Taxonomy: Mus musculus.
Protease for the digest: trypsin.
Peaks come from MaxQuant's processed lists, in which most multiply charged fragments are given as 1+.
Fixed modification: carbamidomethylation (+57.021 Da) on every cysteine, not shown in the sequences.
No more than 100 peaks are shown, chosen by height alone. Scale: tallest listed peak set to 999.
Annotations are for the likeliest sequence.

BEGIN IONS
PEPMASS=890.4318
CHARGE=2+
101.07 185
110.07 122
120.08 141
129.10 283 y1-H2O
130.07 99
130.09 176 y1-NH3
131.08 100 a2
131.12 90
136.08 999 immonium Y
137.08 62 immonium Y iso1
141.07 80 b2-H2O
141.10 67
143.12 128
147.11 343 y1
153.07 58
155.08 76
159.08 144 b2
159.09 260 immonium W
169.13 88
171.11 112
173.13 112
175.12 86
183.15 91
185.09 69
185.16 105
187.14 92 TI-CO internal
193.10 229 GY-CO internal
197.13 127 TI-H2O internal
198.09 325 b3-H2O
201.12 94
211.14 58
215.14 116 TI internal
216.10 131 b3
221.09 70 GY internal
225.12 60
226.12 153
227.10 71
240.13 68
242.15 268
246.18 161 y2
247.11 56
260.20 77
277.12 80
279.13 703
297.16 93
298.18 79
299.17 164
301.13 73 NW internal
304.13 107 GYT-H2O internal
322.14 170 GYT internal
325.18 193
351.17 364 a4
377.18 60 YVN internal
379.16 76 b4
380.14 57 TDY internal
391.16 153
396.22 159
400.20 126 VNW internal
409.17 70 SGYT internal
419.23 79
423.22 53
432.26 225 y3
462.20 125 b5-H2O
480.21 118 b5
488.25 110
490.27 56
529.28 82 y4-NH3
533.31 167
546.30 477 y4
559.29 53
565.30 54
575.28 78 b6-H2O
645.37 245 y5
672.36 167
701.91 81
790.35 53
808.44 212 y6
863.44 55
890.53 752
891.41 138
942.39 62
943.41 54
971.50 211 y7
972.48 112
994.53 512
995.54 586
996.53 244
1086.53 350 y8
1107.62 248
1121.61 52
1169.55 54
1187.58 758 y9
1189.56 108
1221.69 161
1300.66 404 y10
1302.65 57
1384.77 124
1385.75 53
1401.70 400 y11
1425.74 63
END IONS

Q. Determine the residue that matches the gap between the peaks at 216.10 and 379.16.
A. The spacing comes out at 163.06. That corresponds to tyrosine (Y), residue mass 163.06.

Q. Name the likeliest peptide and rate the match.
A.
- ASGYTITDYYVNWVK [0.99]

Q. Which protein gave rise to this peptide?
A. Igh protein (Igh, Q91WR1), residues 43 to 57.